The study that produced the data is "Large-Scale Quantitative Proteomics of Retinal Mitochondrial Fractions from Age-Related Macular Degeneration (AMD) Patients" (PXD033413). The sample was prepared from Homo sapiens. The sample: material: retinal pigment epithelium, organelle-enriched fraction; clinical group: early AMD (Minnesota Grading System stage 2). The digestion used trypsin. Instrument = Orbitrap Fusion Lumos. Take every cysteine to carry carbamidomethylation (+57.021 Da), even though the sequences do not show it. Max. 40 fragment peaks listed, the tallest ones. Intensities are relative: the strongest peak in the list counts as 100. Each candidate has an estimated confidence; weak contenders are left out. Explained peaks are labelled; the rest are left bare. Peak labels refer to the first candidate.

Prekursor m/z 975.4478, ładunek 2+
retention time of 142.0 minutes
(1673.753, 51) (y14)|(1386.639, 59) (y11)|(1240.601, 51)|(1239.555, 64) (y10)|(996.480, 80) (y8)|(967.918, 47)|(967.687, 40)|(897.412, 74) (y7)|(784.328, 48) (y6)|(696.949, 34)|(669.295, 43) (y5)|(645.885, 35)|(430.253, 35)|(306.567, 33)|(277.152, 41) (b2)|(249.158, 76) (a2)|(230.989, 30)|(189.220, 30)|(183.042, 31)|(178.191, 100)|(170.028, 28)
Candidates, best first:
- LYTDAFNEVIDDFMTR	0.90
Chemical formula: C87H128N20O29S; Monoisotopic mass: 1948.8877 Da; Cleavages seen: 7 of 15; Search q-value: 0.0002; Taxon: Homo sapiens; Neutral mass: 1948.881 Da; Specificity: one end was not made by the enzyme